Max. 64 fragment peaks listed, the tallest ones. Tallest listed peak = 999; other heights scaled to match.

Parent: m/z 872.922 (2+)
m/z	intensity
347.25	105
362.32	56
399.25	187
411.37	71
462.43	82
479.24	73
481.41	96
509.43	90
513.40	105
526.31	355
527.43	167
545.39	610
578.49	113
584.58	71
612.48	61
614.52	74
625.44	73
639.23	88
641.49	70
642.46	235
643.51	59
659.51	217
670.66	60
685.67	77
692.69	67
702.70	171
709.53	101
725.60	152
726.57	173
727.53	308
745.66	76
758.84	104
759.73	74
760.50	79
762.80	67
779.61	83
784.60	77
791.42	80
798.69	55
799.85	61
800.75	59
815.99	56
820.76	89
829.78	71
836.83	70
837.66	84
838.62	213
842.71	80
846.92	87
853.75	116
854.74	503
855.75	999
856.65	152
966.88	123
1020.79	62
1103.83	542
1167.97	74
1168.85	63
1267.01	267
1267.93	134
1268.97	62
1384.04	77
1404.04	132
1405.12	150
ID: NNIHYHQLFSEGGTK
Estimated confidence: 0.99
Chemical formula: C77H113N23O24
Calculated mass: 1743.8329 Da
Explained intensity: 30%
Assignments: y10 at 1103.83; y11 at 1267.01; b5 at 642.46; y8 at 838.62; y12^2 at 702.70; y7 at 725.60; y11 isotope at 1267.93; y12 at 1404.04; y9 at 966.88; y6 at 578.49; b6 at 779.61; b4-NH3 at 462.43; b11 at 1384.04; b9 at 1167.97; a5 at 614.52; b5-NH3 at 625.44; b9 isotope at 1168.85; b8 at 1020.79; b5 isotope at 643.51; y4 at 362.32

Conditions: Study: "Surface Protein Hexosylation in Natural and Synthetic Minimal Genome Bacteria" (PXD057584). The study's record names Mycoplasmoides genitalium G37 and Mycoplasma mycoides subsp. capri str. GM12. Conditions of this sample: strain: JCVI-Syn3A; material: membrane-enriched cell fraction; genotype: synthetic minimal genome; medium: SP4 medium with 3 mg/mL maltose; time: stationary phase; extract: trypsin/Lys-C digest, C18 cleanup. Digest: trypsin. The instrument used was LTQ Orbitrap Velos Pro. Fragment tolerance: 0.5 m/z.